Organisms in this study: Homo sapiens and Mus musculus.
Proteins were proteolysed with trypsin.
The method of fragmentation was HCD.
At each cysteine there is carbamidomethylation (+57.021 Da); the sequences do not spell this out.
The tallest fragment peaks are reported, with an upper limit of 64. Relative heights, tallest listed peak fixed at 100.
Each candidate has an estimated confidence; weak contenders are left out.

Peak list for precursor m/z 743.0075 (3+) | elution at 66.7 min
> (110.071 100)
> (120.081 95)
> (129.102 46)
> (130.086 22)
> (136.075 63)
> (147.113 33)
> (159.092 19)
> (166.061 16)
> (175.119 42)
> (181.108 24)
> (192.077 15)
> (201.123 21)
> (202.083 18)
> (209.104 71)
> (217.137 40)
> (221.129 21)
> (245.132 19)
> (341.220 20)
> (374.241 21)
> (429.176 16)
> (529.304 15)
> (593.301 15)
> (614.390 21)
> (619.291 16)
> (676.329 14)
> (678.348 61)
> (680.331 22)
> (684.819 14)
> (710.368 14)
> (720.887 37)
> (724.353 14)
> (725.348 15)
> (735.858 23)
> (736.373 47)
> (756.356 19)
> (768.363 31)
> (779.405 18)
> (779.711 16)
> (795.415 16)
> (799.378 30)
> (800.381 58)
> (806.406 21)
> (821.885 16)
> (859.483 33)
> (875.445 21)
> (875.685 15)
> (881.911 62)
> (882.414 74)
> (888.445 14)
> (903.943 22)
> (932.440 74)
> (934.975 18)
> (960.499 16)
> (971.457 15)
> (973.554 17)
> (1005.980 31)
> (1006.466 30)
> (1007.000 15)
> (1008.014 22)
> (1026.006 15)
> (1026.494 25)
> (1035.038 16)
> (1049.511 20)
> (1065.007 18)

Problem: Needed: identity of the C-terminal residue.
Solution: R = arginine.

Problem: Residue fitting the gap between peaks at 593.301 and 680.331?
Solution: With a residue mass of 87.032, serine (S) matches the gap of 87.030.

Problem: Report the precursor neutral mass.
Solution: Computed: 2226.001 Da. Method: (m/z − 1.00728) × 3.

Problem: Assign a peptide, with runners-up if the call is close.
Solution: ESFTYEDYRWAVSSVMTR (confidence 99%)

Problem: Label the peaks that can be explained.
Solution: immonium F (120.081), immonium Y (136.075), immonium W (159.092), y1 (175.119), y4-NH3^2 (245.132), y5 (593.301), y11^2 (678.348), y6 (680.331), y12^2 (735.858), y7 (779.405), y13^2 (800.381), y14^2 (881.911), y14^2 isotope (882.414), y15^2 (932.440), y16^2 (1005.980)